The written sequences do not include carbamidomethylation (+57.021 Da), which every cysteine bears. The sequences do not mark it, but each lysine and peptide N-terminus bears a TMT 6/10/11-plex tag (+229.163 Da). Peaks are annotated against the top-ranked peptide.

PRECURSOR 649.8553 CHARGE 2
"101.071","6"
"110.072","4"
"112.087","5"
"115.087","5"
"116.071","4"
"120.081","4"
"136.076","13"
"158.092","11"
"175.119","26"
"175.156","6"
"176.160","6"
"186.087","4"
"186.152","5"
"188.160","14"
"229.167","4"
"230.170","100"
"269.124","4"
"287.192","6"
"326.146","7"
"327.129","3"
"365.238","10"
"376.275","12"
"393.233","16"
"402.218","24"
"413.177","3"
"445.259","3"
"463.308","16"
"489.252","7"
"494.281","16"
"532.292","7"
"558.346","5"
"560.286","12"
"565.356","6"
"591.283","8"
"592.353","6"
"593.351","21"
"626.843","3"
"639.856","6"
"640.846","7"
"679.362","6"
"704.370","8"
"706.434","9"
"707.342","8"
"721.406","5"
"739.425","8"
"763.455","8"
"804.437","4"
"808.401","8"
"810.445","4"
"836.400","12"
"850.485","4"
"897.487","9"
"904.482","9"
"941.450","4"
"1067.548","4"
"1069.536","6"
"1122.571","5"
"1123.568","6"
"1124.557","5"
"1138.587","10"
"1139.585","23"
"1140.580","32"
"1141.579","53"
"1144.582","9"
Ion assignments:
immonium F	120.081
tag ion	230.170
b1	287.192
y1	376.275
b2	402.218
y2	463.308
b3	489.252
a4	532.292
b4	560.286
y3	592.353
p-H2O++	640.846
y4-H2O	721.406
y4	739.425
a6	808.401
y5	810.445
b6	836.400
y6	897.487
Candidate peptides:
#1 GDSAFESK (99%)
Modified residues: only the fixed ones | Formula: C51[13C]8H93N11[15N]2O19 | Calculated mass: 1297.6920 Da | Share of listed intensity explained: 36% | Bond coverage: 7 of 7 | Protein match: Fibrinogen alpha chain (FGA, A0A8I3NBI4) | Location: 630-637 | Order not fixed by the main ion series: none

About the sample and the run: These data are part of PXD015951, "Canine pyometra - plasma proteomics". The sample was sourced from Canis lupus familiaris. Recorded for this sample: material: blood plasma. Proteins were cut into peptides with trypsin. The instrument used was Q Exactive Plus.